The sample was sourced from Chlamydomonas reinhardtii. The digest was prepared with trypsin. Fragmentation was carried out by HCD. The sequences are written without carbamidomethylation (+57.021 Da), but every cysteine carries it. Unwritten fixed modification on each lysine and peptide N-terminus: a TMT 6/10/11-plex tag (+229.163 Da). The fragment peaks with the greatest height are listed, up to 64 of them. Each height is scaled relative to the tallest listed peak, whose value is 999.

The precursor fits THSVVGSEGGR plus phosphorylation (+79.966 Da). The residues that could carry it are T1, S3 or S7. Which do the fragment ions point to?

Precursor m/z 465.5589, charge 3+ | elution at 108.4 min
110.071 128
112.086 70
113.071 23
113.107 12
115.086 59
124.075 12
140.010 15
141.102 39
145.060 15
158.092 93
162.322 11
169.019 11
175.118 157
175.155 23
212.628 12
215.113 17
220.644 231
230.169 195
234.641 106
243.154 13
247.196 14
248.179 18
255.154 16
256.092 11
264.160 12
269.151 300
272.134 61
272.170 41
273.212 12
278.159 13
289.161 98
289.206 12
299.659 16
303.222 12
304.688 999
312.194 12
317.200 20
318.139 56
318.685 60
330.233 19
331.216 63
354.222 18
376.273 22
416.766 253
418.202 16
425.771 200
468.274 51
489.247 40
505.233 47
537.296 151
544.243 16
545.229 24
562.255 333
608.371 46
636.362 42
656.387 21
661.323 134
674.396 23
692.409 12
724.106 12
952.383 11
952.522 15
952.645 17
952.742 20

The modification lies on S3, hence THS[+79.9663]VVGSEGGR. There is a fit between b2^2+ at 234.641, b1 at 331.216 and b2 at 468.274 and S3, and none between b2^2+ at 234.641, b1 at 331.216 and b2 at 468.274 and T1. Take b3^2+ at 318.139, y6 at 562.255 and y7 at 661.323: this evidence fits S3 and not S7.

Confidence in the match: almost certain, 99%
Assignments:
110.071,immonium H
112.086,immonium R-NH3
145.060,int(GS)
158.092,y1-NH3
175.118,y1
215.113,y2-NH3
230.169,tag ion
234.641,b2^2+
269.151,b3-H3PO4^2+
272.134,y3-NH3
289.161,y3
303.222,a1
318.139,b3^2+
318.685,b4-H3PO4^2+
331.216,b1
418.202,y4
468.274,b2
505.233,y5
537.296,b3-H3PO4
544.243,y6-H2O
545.229,y6-NH3
562.255,y6
636.362,b4-H3PO4
661.323,y7